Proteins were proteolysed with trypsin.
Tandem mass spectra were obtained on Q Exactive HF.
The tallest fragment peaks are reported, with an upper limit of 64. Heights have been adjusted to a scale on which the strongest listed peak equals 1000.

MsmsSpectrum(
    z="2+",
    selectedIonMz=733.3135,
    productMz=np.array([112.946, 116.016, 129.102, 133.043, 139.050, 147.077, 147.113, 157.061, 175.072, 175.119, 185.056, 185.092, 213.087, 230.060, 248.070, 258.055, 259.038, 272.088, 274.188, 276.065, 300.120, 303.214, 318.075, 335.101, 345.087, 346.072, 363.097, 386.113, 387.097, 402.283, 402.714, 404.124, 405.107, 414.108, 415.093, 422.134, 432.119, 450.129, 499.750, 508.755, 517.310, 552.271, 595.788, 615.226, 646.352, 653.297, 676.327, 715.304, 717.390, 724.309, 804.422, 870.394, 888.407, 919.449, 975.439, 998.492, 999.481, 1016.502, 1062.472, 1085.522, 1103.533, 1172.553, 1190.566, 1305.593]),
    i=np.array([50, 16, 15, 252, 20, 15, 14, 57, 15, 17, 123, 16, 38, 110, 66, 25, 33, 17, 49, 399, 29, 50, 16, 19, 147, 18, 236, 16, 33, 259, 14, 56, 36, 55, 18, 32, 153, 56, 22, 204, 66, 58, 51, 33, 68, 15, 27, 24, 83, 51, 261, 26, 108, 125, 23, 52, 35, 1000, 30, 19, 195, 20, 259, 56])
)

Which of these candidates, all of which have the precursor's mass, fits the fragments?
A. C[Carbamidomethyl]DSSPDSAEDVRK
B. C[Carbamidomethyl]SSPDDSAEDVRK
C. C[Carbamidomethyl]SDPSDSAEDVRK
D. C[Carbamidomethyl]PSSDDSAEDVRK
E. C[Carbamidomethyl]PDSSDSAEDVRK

Option A.

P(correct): 99%
Peaks accounted for: 129.10 (y1-H2O); 133.04 (a1); 147.08 (int(SS-CO)); 147.11 (y1); 157.06 (int(SS-H2O)); 175.07 (int(SS)); 185.09 (int(SP)); 213.09 (int(PD)); 248.07 (a2); 258.06 (b2-H2O); 276.07 (b2); 300.12 (int(SPD)); 303.21 (y2); 335.10 (a3); 345.09 (b3-H2O); 363.10 (b3); 402.28 (y3); 402.71 (y7²⁺); 422.13 (a4); 432.12 (b4-H2O); 450.13 (b4); 499.75 (y9-H2O²⁺); 508.76 (y9²⁺); 517.31 (y4); 552.27 (y10²⁺); 595.79 (y11²⁺); 615.23 (int(PDSAED)); 646.35 (y5); 653.30 (y12²⁺); 717.39 (y6); 724.31 (precursor-H2O²⁺); 804.42 (y7); 919.45 (y8); 998.49 (y9-H2O); 999.48 (y9-NH3); 1016.50 (y9); 1085.52 (y10-H2O); 1103.53 (y10); 1172.55 (y11-H2O); 1190.57 (y11); 1305.59 (y12)